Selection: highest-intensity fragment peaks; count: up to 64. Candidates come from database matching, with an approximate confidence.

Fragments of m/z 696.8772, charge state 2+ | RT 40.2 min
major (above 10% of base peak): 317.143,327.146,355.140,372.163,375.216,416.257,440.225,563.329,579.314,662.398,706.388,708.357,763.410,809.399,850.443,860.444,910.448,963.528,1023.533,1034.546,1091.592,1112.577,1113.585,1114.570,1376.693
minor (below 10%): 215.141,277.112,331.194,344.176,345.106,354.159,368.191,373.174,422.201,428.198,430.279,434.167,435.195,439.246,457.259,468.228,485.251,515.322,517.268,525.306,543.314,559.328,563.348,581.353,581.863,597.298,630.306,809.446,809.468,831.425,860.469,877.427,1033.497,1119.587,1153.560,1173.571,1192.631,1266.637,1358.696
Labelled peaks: 430.28 y(4) | 515.32 a(6) | 525.31 b(6)-H2O | 543.31 b(6) | 559.33 y(5) | 706.39 y(6) | 763.41 y(7) | 850.44 y(8) | 963.53 y(9) | 1091.59 y(11) | 1192.63 y(12)
Leading candidate: LSTGALSGFEALAR (secure, 99%)
Elemental formula: C61H101N17O20; Precursor error: -0.7 ppm; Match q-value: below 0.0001; Protein match: GGDEF/EAL phosphodiesterase PdeA (pdeA, A0A0H3CDG5); Organism: Caulobacter vibrioides; Neutral mass: 1391.740 Da; Order taken from the database: L1-S2, G4-A5, A11-R14
Likely co-fragmented peptide: QGWLTTEGFLDK (2+, m/z 697.85): 485.25 b(4) | 579.31 y(5) | 708.36 y(6) | 910.45 y(8) | 1023.53 y(9) | 1266.64 y(11)

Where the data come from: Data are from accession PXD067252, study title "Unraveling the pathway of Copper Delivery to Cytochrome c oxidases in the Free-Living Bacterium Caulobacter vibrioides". The sample was obtained from Caulobacter vibrioides NA1000. Recorded for this sample: strain: NA1000; material: whole cells. For digestion, trypsin was used. MS/MS acquired on timsTOF Pro.